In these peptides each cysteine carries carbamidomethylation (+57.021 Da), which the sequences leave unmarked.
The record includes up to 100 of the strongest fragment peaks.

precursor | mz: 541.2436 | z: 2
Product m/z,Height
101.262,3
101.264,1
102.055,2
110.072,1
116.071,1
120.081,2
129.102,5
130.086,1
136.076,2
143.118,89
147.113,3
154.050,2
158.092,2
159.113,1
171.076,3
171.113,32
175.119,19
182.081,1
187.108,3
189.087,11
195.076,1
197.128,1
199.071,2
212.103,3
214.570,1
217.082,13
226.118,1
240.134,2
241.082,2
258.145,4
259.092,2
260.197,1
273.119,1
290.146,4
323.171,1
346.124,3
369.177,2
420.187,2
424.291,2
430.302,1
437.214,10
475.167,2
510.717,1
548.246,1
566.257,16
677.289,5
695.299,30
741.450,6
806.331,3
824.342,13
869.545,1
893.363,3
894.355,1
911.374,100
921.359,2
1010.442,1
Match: AVSEEEFDR
Chance of being right: 99%
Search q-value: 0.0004
Order not fixed by the main ion series: none
Marked peaks:
175.119  y1
290.146  y2
437.214  y3
566.257  y4
695.299  y5
824.342  y6
911.374  y7
1010.442  y8
171.113  b2
258.145  b3
158.092  y1-NH3
273.119  y2-NH3
420.187  y3-NH3
548.246  y4-H2O
677.289  y5-H2O
806.331  y6-H2O
893.363  y7-H2O
894.355  y7-NH3
240.134  b3-H2O
369.177  b4-H2O
143.118  a2
159.113  internal-VS-CO
187.108  internal-VS
189.087  internal-SE-CO
199.071  internal-SE-H2O
217.082  internal-SE
241.082  internal-EE-H2O
259.092  internal-EE
346.124  internal-SEE
475.167  internal-SEEE
102.055  imm E
120.081  imm F

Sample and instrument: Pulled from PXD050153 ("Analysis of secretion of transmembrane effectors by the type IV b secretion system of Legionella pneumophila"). The biological source of the sample is Legionella pneumophila. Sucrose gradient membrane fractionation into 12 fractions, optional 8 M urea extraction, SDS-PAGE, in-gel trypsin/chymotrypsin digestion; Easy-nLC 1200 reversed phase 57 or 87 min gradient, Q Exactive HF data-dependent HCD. Peptides were produced with trypsin as the protease. Fragmentation = HCD.